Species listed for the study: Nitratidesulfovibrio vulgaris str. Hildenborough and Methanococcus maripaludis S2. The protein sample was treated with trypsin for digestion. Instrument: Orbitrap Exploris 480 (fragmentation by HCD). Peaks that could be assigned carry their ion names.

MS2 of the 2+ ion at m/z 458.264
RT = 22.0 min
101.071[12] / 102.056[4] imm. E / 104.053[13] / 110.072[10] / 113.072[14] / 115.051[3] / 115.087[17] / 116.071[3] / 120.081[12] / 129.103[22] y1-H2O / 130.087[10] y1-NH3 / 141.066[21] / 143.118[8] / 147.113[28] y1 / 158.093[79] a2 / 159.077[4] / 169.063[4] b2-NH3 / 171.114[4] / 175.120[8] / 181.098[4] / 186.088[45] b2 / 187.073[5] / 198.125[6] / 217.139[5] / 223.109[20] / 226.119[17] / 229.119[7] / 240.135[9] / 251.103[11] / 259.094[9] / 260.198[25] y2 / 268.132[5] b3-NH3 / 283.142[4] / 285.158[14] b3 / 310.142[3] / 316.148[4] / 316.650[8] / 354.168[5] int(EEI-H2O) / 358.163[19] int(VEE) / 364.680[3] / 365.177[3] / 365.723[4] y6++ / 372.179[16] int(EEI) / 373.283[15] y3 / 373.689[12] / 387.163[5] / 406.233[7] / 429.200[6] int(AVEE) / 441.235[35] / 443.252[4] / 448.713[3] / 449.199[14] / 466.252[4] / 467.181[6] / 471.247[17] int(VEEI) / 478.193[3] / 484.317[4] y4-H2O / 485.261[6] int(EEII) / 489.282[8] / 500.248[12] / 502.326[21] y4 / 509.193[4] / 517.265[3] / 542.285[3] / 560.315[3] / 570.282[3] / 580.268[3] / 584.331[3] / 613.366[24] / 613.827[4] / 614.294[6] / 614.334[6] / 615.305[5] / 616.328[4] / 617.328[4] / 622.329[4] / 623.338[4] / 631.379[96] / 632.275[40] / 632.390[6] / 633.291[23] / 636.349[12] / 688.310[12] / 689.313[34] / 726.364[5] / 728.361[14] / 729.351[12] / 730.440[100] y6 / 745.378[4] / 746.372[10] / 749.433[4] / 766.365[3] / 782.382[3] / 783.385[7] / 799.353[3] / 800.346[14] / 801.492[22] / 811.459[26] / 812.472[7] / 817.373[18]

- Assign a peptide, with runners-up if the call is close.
  * NAVEEIIK | 99%

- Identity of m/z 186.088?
  The identity of the m/z 186.088 peak is b2: the first 2 residues (NA), charge 1+.

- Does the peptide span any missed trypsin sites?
  Missed sites: 0.